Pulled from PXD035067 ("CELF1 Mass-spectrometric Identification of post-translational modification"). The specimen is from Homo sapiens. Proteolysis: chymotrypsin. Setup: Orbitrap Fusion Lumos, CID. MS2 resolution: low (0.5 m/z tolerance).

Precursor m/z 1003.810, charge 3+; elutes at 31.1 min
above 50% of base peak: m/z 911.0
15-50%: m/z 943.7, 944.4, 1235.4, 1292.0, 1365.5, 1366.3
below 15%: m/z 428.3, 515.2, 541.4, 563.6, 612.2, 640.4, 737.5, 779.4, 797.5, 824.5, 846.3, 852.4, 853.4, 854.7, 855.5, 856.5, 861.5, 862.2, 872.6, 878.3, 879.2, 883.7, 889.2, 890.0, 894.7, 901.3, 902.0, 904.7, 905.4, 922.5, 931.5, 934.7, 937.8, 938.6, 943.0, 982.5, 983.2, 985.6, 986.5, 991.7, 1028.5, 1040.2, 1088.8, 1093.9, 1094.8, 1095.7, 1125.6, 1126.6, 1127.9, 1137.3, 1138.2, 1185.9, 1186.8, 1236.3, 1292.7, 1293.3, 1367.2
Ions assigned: 1292.0 is b25++, 1365.5 is b26++, 1235.4 is b24++, 797.5 is y14++, 1125.6 is b11, 894.7 is y16++, 943.0 is y17++, 1040.2 is y19++, 1028.5 is b10, 824.5 is y7, 931.5 is b9, 1126.6 is b11 13C
Peptide: GPQYGHPPPPPPPPEYGPHADSPVLM[Oxidation]VY
Estimated confidence: confident, 99%
Modified residues: oxidation on M26
Matched intensity: 20%
Source protein: Heterogeneous nuclear ribonucleoprotein L (HNRNPL, P14866)
Measured neutral mass: 3008.408 Da